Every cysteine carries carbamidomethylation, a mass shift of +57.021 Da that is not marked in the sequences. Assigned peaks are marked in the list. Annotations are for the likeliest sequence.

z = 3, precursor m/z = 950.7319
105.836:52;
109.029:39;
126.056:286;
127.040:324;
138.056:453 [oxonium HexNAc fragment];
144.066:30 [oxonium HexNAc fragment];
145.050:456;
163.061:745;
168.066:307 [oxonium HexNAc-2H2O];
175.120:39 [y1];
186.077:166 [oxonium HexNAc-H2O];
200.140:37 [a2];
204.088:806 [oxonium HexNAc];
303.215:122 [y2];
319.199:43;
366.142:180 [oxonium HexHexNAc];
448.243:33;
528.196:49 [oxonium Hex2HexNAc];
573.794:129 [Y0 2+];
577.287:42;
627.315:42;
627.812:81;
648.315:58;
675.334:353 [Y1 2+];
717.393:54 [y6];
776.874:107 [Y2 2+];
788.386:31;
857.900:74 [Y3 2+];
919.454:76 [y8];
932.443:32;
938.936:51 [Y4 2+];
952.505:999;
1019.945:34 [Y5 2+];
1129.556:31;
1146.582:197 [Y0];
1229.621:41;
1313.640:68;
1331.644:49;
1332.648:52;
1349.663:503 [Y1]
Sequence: NISDALDDKR, glycosylated (about 1703 Da of glycan, composition uncertain), taking the precursor as the M+1 isotope peak
Conf.: 90%
Measured neutral mass: 2849.174 Da

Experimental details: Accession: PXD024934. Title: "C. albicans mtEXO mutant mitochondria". Sample origin: Candida albicans. Experimental condition: material: isolated mitochondria; extract: FASP trypsin digest. Digestion: trypsin. The peptide ions were fragmented by HCD; the mass spectrometer was LTQ Orbitrap Elite.